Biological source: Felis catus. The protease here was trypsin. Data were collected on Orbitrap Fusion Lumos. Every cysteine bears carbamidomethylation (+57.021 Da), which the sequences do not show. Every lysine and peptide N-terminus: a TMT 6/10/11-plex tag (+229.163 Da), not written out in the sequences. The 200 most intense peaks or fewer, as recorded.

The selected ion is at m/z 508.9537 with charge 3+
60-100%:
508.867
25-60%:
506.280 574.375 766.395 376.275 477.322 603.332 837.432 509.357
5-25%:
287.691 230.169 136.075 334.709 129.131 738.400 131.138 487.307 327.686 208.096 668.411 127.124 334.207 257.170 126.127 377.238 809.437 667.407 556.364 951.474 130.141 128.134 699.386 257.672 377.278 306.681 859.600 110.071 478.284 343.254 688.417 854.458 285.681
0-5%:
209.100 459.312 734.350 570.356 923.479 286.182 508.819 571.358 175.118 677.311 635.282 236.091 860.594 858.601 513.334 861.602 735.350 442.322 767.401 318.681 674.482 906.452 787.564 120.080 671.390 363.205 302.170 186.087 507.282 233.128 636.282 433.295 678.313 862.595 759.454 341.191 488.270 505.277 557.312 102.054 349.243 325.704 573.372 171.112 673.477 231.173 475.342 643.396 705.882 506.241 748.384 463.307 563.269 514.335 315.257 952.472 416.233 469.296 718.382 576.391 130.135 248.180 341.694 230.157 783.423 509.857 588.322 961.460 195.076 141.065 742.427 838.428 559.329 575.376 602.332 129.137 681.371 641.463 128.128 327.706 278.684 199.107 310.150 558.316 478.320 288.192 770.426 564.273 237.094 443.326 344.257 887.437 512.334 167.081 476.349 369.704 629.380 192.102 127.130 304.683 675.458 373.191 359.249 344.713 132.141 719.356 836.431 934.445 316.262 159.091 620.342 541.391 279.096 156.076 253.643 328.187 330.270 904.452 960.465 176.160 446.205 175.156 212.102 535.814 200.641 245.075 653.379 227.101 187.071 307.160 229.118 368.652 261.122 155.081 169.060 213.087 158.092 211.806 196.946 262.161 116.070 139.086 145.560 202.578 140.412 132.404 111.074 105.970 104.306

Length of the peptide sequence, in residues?
Length: 9 residues.

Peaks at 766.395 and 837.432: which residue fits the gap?
The match is alanine (A): gap 71.037, residue mass 71.037.

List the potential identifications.
FEPYANPTK (confident)

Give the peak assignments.
102.054 Imm-E; 120.080 Imm-F; 126.127 reporter ion; 127.124 reporter ion; 127.130 reporter ion; 128.128 reporter ion; 128.134 reporter ion; 129.131 reporter ion; 129.137 reporter ion; 130.135 reporter ion; 130.141 reporter ion; 131.138 reporter ion; 132.141 reporter ion M+1; 136.075 Imm-Y; 158.092 internal AN-CO; 171.112 internal PT-CO; 186.087 internal AN; 199.107 internal PT; 212.102 internal NP; 227.101 internal EP; 230.157 y(2)-H2O++; 230.169 cleaved tag; 231.173 cleaved tag M+1; 233.128 internal PY-CO; 261.122 internal PY; 278.684 y(3)-H2O++; 287.691 y(3)++; 288.192 y(3)++ M+1; 344.713 y(4)++; 349.243 a(1); 359.249 y(1)-NH3; 376.275 y(1); 377.238 b(1); 377.278 y(1) M+1; 446.205 internal PYAN; 459.312 y(2)-H2O; 477.322 y(2); 478.284 a(2); 488.270 b(2)-H2O; 506.280 b(2); 507.282 b(2) M+1; 556.364 y(3)-H2O; 574.375 y(3); 575.376 y(3) M+1; 603.332 b(3); 671.390 y(4)-NH3; 688.417 y(4); 738.400 a(4); 742.427 y(5)-NH3; 748.384 b(4)-H2O; 759.454 y(5); 766.395 b(4); 767.401 b(4) M+1; 809.437 a(5); 837.432 b(5); 838.428 b(5) M+1; 923.479 a(6); 934.445 b(6)-NH3; 951.474 b(6); 952.472 b(6) M+1

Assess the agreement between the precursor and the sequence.
The calculated m/z comes out at 508.9536, for an error of +0.2 ppm.

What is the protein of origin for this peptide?
RRM domain-containing protein (HNRNPM, A0ABI7ZIK1), residues 127 to 135.

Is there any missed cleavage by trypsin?
None were missed.

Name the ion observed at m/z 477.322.
Peak at m/z 477.322, assigned y(2): the last 2 residues (TK), charge 1+.